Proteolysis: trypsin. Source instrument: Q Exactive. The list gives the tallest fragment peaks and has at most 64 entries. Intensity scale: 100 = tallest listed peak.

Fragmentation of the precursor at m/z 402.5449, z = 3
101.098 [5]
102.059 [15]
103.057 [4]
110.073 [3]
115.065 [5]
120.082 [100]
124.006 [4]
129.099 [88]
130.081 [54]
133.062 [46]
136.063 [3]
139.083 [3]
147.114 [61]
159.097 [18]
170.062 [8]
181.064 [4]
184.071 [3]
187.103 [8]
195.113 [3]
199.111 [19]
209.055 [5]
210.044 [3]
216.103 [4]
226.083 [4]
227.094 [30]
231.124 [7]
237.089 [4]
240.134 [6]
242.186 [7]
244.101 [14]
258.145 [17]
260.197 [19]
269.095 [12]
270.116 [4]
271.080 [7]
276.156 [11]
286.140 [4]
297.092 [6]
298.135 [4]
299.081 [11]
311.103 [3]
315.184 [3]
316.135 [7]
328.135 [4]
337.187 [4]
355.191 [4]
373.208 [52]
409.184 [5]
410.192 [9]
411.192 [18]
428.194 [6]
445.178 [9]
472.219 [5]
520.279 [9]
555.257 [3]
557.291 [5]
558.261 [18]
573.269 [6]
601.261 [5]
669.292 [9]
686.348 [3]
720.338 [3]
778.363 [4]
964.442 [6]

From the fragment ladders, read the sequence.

At charge 3+, a precursor m/z of 402.5449 gives a neutral mass of 1204.613 Da.

Starting from water plus a proton (19.018), the y series reads from the C-terminus:
y1 147.114: +128.096 = K
y2 276.156: +129.042 = E
y3 373.208: +97.052 = P
y4 520.279: +147.071 = F
y6 778.363: +258.084 = a mass that would fit E + E
y7 964.442: +186.079 = W
Final y -> MH+: 241.18 = a gap that could be K + L/I

b series (read from the N-terminus; start 1.007, a proton):
b2 242.186: +241.179 = a gap that could be K + L/I
b? 686.348: +444.162 = a gap, left open

What the steps support is [gap 241.179]W[gap 258.084]FPEK; they leave the rest open.

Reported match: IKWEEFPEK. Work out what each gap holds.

Gap 241.179 -> IK (241.179)
Gap 258.084 -> EE (258.085)
Its calculated mass is 1204.613 Da, and the precursor gives 1204.613.

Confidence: almost certain
Marked peaks:
120.082 → immonium F
147.114 → y1
373.208 → y3
258.145 → y2-H2O
276.156 → y2
520.279 → y4
242.186 → b2
964.442 → y7
573.269 → internal KWEE
778.363 → y6
686.348 → b5